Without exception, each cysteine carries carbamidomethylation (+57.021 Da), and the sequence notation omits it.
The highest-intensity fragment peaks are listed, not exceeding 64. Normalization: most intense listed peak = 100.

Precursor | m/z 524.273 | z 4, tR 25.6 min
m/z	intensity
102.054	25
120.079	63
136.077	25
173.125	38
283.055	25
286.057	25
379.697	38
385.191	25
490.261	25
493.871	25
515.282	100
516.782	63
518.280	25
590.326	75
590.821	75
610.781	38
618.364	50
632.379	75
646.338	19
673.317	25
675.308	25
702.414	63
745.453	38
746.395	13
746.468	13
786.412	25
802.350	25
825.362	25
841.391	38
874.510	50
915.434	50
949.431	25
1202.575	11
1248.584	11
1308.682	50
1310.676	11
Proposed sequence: IQHYMLEFGTEISEIRK
Estimated confidence: firm, 99%
Calculated monoisotopic mass: 2093.0616 Da | Share of listed intensity explained: 53% | Cleavages seen: 8 of 16 | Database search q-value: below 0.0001
Peak annotations: 632.379 = y5+ | 745.453 = y6+ | 874.510 = y7+ | 516.782 = y9++ | 590.326 = y10++ | 1308.682 = y11+ | 518.280 = y13+++ | 673.317 = b5+ | 786.412 = b6+ | 915.434 = b7+ | 610.781 = b10++ | 675.308 = b11++ | 646.338 = y11-NH3++ | 385.191 = b6-NH3++ | 1202.575 = b10-H2O+ | 102.054 = imm E | 120.079 = imm F | 136.077 = imm Y

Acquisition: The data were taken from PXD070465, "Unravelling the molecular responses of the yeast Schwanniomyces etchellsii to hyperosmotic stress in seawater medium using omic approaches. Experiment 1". Sample details: organism: Schwanniomyces etchellsii; strain: CECT 11406; material: yeast cells. The peptides come from proteins digested with trypsin. The data come from TripleTOF 6600+.